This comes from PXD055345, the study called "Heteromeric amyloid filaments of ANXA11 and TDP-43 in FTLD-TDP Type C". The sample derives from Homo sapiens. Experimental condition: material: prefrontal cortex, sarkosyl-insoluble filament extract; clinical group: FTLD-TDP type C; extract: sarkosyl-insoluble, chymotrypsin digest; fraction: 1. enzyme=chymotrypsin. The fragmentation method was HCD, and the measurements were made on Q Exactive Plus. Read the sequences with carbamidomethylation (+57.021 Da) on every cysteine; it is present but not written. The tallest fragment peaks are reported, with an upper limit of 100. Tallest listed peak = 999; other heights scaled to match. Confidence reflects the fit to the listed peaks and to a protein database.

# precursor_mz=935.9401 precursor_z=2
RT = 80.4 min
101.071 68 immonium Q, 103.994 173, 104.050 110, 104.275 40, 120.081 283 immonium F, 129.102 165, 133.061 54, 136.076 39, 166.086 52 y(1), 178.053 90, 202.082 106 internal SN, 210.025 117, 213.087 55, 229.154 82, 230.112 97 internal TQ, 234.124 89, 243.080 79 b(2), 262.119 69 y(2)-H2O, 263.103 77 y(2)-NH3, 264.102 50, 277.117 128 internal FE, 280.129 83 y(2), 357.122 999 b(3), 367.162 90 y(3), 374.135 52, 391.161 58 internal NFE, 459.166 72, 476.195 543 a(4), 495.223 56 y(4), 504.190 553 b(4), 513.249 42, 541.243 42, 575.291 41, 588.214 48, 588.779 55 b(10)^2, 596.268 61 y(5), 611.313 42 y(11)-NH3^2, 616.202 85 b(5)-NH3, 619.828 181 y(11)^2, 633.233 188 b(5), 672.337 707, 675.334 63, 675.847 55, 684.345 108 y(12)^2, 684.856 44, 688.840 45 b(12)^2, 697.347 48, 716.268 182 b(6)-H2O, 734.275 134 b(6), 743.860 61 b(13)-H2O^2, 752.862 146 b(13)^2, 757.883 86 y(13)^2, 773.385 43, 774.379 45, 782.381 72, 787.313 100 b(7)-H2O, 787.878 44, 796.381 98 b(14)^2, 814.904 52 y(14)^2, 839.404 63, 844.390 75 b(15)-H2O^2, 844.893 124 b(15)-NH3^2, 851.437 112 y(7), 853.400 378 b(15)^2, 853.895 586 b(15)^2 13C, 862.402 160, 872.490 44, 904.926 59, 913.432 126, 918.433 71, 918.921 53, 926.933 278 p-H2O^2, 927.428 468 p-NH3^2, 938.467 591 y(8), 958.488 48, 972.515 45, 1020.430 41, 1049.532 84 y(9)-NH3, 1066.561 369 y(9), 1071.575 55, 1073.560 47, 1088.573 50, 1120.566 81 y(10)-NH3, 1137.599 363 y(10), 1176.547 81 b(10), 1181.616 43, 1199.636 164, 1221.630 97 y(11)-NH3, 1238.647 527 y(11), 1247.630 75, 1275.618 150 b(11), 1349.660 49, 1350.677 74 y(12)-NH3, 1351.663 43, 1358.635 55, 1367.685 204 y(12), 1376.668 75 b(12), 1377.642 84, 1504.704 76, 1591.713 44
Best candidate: (pyro)-QMNFETAKSRVTQSNF 99%
PTMs: cyclisation to pyroglutamate on the N-terminus | Precursor error: -1.2 ppm | Matched intensity: 71% | Protein: Non-selective voltage-gated ion channel VDAC1 (VDAC1, P21796) | Position in protein: 154-169 | Taxon: Homo sapiens | Measured neutral mass: 1869.866 Da | Residues the ladder does not order: Q1-M2